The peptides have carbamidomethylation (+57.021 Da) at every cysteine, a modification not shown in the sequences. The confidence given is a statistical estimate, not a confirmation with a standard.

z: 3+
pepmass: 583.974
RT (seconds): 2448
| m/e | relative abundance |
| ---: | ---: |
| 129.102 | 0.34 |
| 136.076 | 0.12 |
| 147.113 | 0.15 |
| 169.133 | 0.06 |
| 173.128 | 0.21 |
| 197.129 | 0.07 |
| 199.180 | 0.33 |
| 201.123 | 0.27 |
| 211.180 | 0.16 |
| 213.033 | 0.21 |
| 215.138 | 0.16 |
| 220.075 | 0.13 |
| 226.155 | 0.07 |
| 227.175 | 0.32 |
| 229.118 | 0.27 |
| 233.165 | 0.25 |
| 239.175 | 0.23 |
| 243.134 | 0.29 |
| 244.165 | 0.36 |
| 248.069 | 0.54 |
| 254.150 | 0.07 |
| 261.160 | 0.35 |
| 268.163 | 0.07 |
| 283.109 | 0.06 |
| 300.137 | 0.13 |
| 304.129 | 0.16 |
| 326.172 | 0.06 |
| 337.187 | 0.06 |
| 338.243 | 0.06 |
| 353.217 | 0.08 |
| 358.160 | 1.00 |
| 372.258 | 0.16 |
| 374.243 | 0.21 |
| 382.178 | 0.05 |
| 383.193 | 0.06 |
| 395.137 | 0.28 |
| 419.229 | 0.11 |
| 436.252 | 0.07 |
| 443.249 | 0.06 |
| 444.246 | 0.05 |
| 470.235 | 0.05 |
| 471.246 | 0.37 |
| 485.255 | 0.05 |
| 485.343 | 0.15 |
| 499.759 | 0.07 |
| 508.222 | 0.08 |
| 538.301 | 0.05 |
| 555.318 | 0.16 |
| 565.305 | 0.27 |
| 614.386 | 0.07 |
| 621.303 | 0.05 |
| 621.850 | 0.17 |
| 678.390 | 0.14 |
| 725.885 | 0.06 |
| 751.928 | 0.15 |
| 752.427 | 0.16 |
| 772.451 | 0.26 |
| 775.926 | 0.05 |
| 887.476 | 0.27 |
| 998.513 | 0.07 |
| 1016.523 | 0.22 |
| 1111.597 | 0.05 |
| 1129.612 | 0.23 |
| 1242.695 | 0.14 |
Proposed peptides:
1) SCFLLLEN(deam)GTELKPK [99%]
Modifications: deamidation on N8
Calculated mass: 1748.9019 Da
Matched intensity: 57%
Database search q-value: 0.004
From protein: Aminopeptidase (NEZAVI_LOCUS7688, A0A9P0MPH8)
Species: Nezara viridula
Observed mass: 1748.900 Da
Order not fixed by the main ion series: S1-C2, G9-T10
Fragment annotation:
  129.102 y1-H2O
  147.113 y1
  220.075 a2
  226.155 y2-H2O
  244.165 y2
  248.069 b2
  358.160 int LEN(deam)
  372.258 y3
  374.243 int FLL
  395.137 b3
  444.246 y8++
  471.246 int LLEN(deam)
  485.343 y4
  499.759 y9-H2O++
  508.222 b4
  565.305 y10++
  614.386 y5
  621.303 b5
  621.850 y11++
  678.390 y12++
  751.928 y13++
  752.427 y13++ M+1
  772.451 y7
  887.476 y8
  998.513 y9-H2O
  1016.523 y9
  1111.597 y10-H2O
  1129.612 y10
  1242.695 y11

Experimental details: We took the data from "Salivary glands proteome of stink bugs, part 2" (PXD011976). Sample species: Nezara viridula. Salivary glands from four mature females dissected, crushed and sonicated in extraction buffer; reduced, alkylated, cleaned up with a 2D Clean-Up Kit, digested in solution with trypsin; LC-MS/MS on Q Exactive Plus, positive ion mode. The sample: material: salivary glands; sex and stage: mature female; extract: soluble protein extract, trypsin digest. Enzyme: trypsin. MS/MS acquired on Q Exactive Plus.